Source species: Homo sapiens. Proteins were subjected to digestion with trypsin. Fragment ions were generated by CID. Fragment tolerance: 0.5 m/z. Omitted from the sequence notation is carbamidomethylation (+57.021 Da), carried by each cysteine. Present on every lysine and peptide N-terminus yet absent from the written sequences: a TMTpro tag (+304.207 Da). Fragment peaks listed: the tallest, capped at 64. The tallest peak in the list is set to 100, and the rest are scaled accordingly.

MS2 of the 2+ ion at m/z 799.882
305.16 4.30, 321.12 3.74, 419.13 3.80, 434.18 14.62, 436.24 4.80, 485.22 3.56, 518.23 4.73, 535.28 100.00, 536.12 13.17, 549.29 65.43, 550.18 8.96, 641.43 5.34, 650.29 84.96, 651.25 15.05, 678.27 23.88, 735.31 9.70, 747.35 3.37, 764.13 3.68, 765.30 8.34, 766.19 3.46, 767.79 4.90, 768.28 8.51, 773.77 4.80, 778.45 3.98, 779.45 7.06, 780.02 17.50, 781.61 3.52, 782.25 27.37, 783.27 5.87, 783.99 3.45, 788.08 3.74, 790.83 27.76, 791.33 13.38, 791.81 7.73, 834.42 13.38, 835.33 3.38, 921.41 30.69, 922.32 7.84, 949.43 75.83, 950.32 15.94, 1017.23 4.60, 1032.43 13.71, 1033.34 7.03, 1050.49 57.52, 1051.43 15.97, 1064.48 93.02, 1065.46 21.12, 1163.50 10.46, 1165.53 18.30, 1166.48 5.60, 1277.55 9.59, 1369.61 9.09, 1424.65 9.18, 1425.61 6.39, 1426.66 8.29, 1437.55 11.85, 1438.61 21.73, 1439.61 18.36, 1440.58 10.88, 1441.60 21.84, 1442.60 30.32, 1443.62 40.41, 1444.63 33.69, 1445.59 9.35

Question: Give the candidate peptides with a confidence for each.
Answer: EDEGVDDVNFR
Estimated probability: 99%

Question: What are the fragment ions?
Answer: 535.28 is y4, 1064.48 is b7, 650.29 is y5, 949.43 is b6, 549.29 is b2, 1050.49 is y9, 921.41 is y8, 790.83 is precursor-18^2, 678.27 is b3, 1065.46 is b7 isotope, 1165.53 is y10, 1051.43 is y9 isotope, 950.32 is b6 isotope, 651.25 is y5 isotope, 434.18 is b1, 1032.43 is y9-18, 834.42 is b5, 536.12 is y4 isotope, 1163.50 is b8, 735.31 is b4, 1277.55 is b9, 1424.65 is b10, 550.18 is b2 isotope, 765.30 is y6, 922.32 is y8 isotope, 1033.34 is y9-18 isotope, 1425.61 is b10 isotope, 1166.48 is y10 isotope, 436.24 is y3, 518.23 is y4-17, 305.16 is y2-17, 419.13 is y3-17, 766.19 is y6 isotope, 835.33 is b5 isotope, 747.35 is y6-18

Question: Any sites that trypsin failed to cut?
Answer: Count: 0.

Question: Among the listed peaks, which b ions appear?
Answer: b1, b2, b3, b4, b5, b6, b7, b8, b9 and b10.

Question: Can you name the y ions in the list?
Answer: y3, y4, y5, y6, y8, y9 and y10.